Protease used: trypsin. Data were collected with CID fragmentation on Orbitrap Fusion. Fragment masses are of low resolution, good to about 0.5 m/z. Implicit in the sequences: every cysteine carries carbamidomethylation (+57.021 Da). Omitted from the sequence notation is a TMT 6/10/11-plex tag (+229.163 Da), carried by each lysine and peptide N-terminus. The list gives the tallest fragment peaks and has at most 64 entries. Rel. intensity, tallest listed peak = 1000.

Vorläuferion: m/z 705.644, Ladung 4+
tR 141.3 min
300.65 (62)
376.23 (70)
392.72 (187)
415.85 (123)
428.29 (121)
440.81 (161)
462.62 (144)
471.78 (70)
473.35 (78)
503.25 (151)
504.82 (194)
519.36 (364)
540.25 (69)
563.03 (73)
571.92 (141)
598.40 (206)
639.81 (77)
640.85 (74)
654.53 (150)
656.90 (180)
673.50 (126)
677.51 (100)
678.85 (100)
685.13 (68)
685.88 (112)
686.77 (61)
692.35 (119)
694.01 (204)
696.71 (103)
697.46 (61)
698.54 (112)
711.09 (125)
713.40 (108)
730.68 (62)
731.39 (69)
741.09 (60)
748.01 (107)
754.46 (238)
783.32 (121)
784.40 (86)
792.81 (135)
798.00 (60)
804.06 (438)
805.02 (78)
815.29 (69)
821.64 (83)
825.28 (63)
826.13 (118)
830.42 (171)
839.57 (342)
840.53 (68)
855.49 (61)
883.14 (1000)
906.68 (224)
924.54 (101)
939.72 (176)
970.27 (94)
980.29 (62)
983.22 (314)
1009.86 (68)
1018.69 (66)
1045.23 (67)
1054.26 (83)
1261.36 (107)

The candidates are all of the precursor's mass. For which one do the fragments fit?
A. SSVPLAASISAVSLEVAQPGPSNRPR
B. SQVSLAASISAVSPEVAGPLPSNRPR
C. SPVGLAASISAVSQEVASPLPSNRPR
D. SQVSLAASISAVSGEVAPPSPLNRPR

Option A. The counts of b and y ions that match are 20 for A, 6 for B, 5 for C and 7 for D.

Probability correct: 0.99
Marked peaks: 883.14 y17^2; 804.06 y15^2; 839.57 y16^2; 983.22 y19^2; 754.46 y14^2; 906.68 b17^2; 504.82 y9^2; 939.72 y18^2; 830.42 y16-H2O^2; 440.81 y8^2; 503.25 b3; 654.53 y12^2; 711.09 y13^2; 428.29 y3; 783.32 y7; 713.40 b5; 748.01 b14-H2O^2; 924.54 b8-H2O; 1054.26 y21^2; 821.64 b15^2; 376.23 a2; 540.25 y10^2; 1018.69 y20^2; 855.49 b7